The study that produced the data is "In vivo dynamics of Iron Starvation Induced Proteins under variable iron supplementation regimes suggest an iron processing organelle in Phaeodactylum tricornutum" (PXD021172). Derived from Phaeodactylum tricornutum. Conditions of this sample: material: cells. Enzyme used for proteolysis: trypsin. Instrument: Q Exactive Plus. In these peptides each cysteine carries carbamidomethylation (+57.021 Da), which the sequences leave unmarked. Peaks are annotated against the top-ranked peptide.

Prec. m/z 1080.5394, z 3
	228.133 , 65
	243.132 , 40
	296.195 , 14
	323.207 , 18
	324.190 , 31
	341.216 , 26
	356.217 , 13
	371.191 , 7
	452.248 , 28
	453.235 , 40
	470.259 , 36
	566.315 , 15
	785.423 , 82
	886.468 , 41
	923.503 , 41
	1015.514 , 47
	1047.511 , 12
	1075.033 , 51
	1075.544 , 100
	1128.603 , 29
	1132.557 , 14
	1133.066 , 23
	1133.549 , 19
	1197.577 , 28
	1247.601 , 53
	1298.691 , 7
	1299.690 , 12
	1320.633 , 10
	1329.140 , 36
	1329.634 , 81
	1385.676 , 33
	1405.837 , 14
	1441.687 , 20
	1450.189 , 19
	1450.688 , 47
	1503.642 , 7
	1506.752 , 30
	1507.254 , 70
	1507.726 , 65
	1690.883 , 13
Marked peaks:
785.423  y8
886.468  y9 +T
1015.514  y10 +E
1128.603  y11 +I
1298.691  y13 +AV
923.503  y17²⁺
1075.033  y20²⁺ +GMD
1132.557  y21²⁺ +D
1247.601  y23²⁺ +TE
1329.140  y24²⁺ +Y
1385.676  y25²⁺ +L
1450.189  y26²⁺ +E
1506.752  y27²⁺ +I
228.133  b2 +QV
341.216  b3 +I
470.259  b4 +E
1320.633  y24-NH3²⁺
1441.687  y26-NH3²⁺
323.207  b3-H2O
324.190  b3-NH3
452.248  b4-H2O
453.235  b4-NH3
566.315  b5-NH3
1047.511  b18-H2O²⁺
243.132  int(IE)
356.217  int(IEL)
1075.544  y20²⁺ iso1
1133.066  y21²⁺ iso1
1329.634  y24²⁺ iso1
1450.688  y26²⁺ iso1
1507.254  y27²⁺ iso1
Possible peptides:
- QVIELYTEDGMDRPFFAVIETPGSGNVVR	probable
Mods: none | Calculated mass: 3238.5969 Da | Precursor mass error: -0.2 ppm | Neutral mass: 3238.596 Da